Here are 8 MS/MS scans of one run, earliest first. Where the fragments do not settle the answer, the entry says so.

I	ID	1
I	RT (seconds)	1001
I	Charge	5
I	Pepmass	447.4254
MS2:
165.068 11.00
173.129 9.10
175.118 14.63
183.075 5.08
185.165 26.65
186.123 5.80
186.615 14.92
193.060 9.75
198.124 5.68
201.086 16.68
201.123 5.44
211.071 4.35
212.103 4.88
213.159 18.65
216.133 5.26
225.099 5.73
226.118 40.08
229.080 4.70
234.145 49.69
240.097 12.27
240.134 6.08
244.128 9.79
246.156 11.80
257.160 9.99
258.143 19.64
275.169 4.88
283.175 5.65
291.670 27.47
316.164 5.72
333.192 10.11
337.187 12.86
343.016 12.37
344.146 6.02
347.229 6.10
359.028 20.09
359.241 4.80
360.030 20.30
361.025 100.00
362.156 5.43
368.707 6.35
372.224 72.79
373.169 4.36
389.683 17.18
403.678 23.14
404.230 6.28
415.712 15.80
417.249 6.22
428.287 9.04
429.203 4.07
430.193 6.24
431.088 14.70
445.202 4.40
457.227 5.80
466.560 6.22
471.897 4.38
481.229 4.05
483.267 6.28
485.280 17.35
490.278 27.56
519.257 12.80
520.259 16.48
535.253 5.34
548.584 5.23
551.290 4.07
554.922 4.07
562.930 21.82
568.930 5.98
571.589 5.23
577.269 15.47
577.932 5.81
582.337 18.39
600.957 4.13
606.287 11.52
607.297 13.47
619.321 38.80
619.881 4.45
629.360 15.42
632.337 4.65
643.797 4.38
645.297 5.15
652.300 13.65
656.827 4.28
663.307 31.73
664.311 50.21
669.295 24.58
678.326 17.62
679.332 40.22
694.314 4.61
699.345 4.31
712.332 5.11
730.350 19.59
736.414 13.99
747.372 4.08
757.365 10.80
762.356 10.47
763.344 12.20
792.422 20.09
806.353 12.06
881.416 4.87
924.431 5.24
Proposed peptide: GSGKDSHHPARTAHYGSLPQK with an M+2 precursor
How sure: 0.90
Cleavages seen: 8 of 20 | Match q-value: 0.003 | Measured neutral mass: 2232.091 Da (M+2 peak)
Annotated peaks: 186.615: y3^2+ | 257.160: y2-H2O | 258.143: y2-NH3 | 275.169: y2 | 372.224: y3 | 403.678: b8^2+ | 445.202: b5 | 551.290: y10^2+ | 607.297: b12-H2O^2+ | 629.360: y6 | 669.295: b7 | 792.422: y7 | 806.353: b8

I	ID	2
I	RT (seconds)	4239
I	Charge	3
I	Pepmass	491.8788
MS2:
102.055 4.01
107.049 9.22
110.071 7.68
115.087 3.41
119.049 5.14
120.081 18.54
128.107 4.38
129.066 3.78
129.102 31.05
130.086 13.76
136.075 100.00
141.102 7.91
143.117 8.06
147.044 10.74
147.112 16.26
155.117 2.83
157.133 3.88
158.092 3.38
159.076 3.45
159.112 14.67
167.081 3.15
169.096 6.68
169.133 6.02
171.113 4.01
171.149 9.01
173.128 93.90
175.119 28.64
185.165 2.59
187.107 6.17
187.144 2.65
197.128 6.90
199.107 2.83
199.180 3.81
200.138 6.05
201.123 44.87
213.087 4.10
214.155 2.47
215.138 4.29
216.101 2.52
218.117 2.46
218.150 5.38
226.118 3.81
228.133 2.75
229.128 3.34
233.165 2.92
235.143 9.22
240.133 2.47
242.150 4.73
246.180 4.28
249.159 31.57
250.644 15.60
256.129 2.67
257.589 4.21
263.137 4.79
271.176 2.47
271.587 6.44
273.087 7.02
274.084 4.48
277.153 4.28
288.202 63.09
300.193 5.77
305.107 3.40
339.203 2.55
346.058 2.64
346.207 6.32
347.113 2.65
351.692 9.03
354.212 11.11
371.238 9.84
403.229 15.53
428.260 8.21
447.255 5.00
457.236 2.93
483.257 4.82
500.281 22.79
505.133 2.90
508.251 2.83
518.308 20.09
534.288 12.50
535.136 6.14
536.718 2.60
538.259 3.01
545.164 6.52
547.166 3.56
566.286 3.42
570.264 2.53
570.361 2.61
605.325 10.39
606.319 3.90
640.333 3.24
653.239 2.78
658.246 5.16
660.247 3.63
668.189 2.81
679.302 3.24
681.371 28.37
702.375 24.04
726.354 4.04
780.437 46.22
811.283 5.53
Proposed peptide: LYPPSAEYPDLR with an iron(III) ion in place of three protons (+52.911 Da) (unlocalised)
How sure: 0.90
Measured neutral mass: 1472.615 Da
Annotated peaks: 136.075: imm Y | 158.092: y1-NH3 | 175.119: y1 | 249.159: a2 | 250.644: y4^2+ | 256.129: PSA internal | 271.176: y2-NH3 | 277.153: b2 | 288.202: y2 | 346.207: a3 | 403.229: y3 | 483.257: y4-NH3 | 500.281: y4 | 535.136: PPSAE(fe) internal | 811.283: b7

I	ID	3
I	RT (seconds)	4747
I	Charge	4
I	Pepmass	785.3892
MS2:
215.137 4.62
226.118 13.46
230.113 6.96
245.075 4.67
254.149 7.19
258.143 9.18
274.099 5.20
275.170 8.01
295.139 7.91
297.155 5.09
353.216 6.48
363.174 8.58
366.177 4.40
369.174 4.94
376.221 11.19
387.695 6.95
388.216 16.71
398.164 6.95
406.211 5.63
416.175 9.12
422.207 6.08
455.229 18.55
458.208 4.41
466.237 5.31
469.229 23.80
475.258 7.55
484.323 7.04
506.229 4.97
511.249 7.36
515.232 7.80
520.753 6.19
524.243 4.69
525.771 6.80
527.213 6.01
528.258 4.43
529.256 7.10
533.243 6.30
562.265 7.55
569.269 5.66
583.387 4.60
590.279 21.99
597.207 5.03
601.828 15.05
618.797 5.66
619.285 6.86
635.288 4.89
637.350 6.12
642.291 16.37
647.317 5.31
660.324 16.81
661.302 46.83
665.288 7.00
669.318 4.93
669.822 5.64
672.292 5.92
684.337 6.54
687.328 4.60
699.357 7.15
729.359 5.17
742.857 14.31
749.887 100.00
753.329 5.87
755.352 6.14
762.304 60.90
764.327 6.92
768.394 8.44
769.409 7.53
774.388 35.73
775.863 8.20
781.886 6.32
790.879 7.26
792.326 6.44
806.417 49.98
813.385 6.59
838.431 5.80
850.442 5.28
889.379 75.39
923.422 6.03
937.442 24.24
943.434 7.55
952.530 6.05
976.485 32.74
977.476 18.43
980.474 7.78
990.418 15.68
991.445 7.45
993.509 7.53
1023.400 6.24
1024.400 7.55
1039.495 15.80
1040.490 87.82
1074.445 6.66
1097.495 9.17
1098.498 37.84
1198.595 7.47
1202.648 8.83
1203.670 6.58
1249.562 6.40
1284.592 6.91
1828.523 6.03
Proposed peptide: ALSDHHIYLEGTLLKPNM(ox)VTPGHAC(triox)TQK
How sure: 0.80
Close rivals: another sequence or form, probability 0.20
Measured neutral mass: 3137.528 Da
Annotated peaks: 254.149: b3-H2O | 258.143: y2-NH3 | 275.170: y2 | 363.174: PGHA internal | 369.174: b4-H2O | 376.221: y3 | 387.695: b7^2+ | 469.229: b8^2+ | 506.229: b5-H2O | 524.243: b5 | 525.771: b9^2+ | 527.213: y4 | 590.279: b10^2+ | 618.797: b11^2+ | 660.324: b12-H2O^2+ | 661.302: b6 | 669.318: b12^2+ | 669.822: b12^2+ M+1 | 774.388: b7 | 792.326: y7 | 889.379: y8 | 937.442: b8 | 980.474: y18^2+ | 990.418: y9

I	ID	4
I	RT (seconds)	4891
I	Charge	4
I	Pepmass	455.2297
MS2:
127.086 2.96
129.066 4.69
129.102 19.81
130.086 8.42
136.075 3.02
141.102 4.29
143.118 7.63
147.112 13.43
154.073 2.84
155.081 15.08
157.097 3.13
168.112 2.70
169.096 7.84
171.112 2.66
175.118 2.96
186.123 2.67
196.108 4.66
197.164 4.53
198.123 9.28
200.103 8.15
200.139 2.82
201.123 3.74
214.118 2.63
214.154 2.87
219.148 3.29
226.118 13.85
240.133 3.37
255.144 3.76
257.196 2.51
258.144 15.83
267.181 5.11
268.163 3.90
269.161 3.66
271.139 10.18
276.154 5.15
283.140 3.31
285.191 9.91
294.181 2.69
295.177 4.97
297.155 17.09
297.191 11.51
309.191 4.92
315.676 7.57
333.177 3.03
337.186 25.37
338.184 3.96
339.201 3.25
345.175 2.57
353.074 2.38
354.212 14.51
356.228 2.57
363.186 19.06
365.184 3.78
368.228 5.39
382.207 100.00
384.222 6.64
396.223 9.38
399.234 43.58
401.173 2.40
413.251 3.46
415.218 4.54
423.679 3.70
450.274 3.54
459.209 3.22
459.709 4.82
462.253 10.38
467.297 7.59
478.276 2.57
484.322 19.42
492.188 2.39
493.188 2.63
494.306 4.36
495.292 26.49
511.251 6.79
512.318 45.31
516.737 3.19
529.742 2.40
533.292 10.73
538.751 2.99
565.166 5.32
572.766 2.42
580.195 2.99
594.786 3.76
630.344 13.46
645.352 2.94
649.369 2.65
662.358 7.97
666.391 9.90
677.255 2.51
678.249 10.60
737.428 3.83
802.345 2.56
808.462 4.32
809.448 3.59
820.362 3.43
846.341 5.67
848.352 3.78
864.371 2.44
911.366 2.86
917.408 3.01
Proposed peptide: KGVNLPGAAVDLPAVSEK with an iron(III) ion in place of three protons (+52.911 Da) (unlocalised)
How sure: 0.90
Measured neutral mass: 1816.890 Da
Annotated peaks: 127.086: PG-CO internal | 129.066: GA internal | 129.102: y1-H2O | 130.086: y1-NH3 | 143.118: AV-CO internal | 147.112: y1 | 155.081: PG internal | 157.097: GV internal | 168.112: b2-H2O | 169.096: b2-NH3 | 171.112: AV internal | 186.123: b2 | 200.103: GAA internal | 214.118: VN internal | 226.118: PGA internal | 257.196: a3 | 258.144: y2-H2O | 267.181: b3-H2O | 268.163: b3-NH3 | 271.139: GVN internal | 276.154: y2 | 285.191: b3 | 297.155: PGAA internal | 315.676: y6^2+ | 339.201: LPGA internal | 345.175: y3-H2O | 363.186: y3 | 382.207: b4-NH3 | 384.222: GVNL internal | 396.223: b9-NH3^2+ | 399.234: b4 | 462.253: y4 | 484.322: a5 | 494.306: b5-H2O | 495.292: b5-NH3 | 512.318: b5 | 533.292: y5 | 594.786: b12^2+ | 630.344: y6 | 649.369: b7-NH3 | 666.391: b7 | 737.428: b8 | 808.462: b9 | 911.366: y8

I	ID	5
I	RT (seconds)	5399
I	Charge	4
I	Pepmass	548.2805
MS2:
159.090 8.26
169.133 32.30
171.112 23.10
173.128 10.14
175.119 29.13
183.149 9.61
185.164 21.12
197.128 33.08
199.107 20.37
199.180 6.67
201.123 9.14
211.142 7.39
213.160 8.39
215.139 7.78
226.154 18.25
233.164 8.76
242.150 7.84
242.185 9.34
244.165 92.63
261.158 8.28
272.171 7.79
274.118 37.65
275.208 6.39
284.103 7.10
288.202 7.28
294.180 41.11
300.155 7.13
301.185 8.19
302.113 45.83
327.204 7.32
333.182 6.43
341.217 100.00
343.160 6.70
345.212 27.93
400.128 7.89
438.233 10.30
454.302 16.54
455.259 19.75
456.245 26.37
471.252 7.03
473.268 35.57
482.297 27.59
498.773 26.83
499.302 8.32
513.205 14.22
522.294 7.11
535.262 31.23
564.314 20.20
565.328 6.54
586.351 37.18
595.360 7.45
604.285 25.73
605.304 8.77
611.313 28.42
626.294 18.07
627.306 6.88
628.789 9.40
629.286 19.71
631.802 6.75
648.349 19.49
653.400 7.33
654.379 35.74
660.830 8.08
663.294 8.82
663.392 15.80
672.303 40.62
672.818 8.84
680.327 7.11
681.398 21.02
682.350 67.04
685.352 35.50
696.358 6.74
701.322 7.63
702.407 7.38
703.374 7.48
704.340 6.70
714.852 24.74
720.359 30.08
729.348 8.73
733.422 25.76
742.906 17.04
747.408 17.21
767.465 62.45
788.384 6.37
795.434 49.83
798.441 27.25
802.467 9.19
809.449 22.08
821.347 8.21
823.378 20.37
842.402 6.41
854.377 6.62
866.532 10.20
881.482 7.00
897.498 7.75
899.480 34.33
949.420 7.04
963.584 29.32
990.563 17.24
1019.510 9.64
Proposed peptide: LKGEM(ox)MDLQHGSLFLQTPK with an M+1 precursor
How sure: 0.80
Close rivals: another sequence or form, probability 0.20
Measured neutral mass: 2189.093 Da (M+1 peak)
Annotated peaks: 226.154: y2-H2O | 242.185: b2 | 244.165: y2 | 327.204: y3-H2O | 345.212: y3 | 455.259: y4-H2O | 456.245: y4-NH3 | 473.268: y4 | 535.262: b14^3+ | 564.314: y10^2+ | 586.351: y5 | 628.789: b11^2+ | 629.286: b11^2+ M+1 | 663.294: b12-H2O^2+ | 672.303: b12^2+ | 733.422: y6 | 821.347: b7 | 990.563: y9

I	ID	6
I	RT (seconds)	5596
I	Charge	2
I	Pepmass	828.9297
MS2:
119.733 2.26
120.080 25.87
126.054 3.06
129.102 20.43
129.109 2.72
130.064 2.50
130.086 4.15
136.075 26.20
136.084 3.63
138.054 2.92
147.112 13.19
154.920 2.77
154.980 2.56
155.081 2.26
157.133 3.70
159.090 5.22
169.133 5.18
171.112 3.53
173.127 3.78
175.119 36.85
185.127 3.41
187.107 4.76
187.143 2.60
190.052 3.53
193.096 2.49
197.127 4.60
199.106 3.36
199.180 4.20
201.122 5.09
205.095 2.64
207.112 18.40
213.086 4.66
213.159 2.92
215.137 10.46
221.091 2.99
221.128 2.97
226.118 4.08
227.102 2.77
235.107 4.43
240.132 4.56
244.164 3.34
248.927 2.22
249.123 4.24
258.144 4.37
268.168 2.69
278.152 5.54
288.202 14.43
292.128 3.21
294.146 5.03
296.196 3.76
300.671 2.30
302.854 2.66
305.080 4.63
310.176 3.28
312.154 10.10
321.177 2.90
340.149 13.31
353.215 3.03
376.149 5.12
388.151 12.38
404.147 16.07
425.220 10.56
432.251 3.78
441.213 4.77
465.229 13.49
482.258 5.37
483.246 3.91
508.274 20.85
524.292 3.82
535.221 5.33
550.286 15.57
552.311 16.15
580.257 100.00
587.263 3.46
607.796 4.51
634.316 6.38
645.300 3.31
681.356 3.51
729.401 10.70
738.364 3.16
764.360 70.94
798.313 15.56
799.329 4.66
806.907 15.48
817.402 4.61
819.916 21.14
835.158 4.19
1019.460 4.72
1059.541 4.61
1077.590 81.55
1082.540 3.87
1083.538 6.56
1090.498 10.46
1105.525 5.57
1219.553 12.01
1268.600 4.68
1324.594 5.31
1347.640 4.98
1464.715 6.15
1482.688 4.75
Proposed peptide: LTVEDPVTVEYITR, carrying a sodium ion in place of a proton (+21.982 Da) at an undetermined site
How sure: 0.90
Measured neutral mass: 1655.845 Da
Annotated peaks: 136.075: imm Y | 175.119: y1 | 187.143: a2 | 197.127: b2-H2O | 215.137: b2 | 296.196: b3-H2O | 312.154: DPV internal | 465.229: b4 | 482.258: y8-NH3^2+ | 552.311: y4 | 580.257: b5 | 681.356: y5 | 819.916: precursor-H2O^2+ | 1077.590: y9 | 1105.525: b10 | 1268.600: b11 | 1464.715: b13-H2O

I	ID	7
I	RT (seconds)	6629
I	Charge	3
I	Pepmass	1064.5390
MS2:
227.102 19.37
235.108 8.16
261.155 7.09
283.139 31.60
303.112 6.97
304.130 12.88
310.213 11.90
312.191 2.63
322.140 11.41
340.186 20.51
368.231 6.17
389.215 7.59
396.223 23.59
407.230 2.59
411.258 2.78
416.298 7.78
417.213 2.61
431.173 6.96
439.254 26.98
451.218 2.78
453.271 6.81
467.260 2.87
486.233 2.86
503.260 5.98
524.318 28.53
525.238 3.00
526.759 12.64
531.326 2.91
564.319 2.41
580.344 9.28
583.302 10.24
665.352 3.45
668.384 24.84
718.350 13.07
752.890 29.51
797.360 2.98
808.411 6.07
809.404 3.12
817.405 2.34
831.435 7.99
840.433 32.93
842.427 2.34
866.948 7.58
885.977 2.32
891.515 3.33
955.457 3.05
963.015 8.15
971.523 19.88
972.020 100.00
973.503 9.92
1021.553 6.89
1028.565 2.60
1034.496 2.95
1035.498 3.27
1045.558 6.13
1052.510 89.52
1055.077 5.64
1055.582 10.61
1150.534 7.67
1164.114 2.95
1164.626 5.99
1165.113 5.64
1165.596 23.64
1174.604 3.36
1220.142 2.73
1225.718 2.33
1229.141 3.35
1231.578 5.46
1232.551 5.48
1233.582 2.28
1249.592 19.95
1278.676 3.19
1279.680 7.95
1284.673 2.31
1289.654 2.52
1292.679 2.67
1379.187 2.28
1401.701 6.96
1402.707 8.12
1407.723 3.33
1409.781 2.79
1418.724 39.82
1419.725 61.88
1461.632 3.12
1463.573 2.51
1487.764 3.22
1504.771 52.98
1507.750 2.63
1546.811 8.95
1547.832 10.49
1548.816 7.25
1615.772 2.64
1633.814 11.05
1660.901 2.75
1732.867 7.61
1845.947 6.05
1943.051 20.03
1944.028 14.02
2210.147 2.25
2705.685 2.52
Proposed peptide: YASIC(pam)QQN(deam)GIVPIVEPEILPDGDHDLKR
How sure: 0.95
Precursor error: -0.5 ppm | Cleavages seen: 19 of 27 | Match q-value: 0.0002 | Measured neutral mass: 3190.595 Da
Annotated peaks: 227.102: EP internal | 235.108: b2 | 303.112: C(pam)Q internal | 304.130: b3-H2O | 310.213: IVP internal | 322.140: b3 | 340.186: PEI internal | 416.298: y3 | 417.213: b4-H2O | 431.173: C(pam)QQ internal | 439.254: PIVE internal | 453.271: PEIL internal | 526.759: y9^2+ | 531.326: y4 | 583.302: y10^2+ | 665.352: PIVEPE internal | 668.384: y5 | 752.890: y13^2+ | 808.411: y14-H2O^2+ | 817.405: y14^2+ | 840.433: y7 | 866.948: y15^2+ | 955.457: y8 | 963.015: y17-H2O^2+ | 972.020: y17^2+ | 1021.553: y18^2+ | 1034.496: y9-H2O | 1035.498: y9-NH3 | 1052.510: y9 | 1150.534: b10 | 1164.114: y21^2+ | 1164.626: y21^2+ M+1 | 1165.596: y10 | 1231.578: b11-H2O | 1232.551: b11-NH3 | 1249.592: b11 | 1278.676: y11 | 1379.187: y24^2+ | 1407.723: y12 | 1487.764: y13-NH3 | 1504.771: y13 | 1633.814: y14 | 1732.867: y15 | 1845.947: y16

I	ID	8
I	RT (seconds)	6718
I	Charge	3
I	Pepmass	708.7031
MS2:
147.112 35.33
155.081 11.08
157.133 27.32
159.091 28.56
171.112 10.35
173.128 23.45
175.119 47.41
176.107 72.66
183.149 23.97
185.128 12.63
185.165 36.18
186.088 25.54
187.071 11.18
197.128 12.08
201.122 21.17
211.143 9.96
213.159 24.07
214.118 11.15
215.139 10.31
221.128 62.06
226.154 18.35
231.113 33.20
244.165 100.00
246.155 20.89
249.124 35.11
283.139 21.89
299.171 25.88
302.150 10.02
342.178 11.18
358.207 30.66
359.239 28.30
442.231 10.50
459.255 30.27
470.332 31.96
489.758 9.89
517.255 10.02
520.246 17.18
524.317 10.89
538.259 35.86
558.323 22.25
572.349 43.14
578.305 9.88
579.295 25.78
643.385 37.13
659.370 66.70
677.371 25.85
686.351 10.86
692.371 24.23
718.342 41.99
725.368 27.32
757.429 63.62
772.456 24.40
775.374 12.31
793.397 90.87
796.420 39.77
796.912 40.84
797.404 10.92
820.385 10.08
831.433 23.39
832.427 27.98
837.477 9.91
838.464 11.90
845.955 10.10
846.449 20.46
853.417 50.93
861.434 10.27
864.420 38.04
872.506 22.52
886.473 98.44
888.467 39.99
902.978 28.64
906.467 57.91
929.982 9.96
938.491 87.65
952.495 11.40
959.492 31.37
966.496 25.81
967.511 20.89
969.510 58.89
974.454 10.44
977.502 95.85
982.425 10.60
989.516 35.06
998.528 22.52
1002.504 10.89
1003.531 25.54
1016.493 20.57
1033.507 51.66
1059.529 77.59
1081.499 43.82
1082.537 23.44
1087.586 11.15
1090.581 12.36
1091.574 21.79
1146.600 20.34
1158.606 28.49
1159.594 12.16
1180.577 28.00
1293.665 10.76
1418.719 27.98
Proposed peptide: unknown
Measured neutral mass: 2123.087 Da

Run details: The sample originates from Homo sapiens. Sample details: material: brain tissue, Brodmann area 39; extract: sarkosyl-insoluble fraction; clinical group: progressive supranuclear palsy. Proteolysis: trypsin. Spectra from Q Exactive HF, fragmentation method HCD.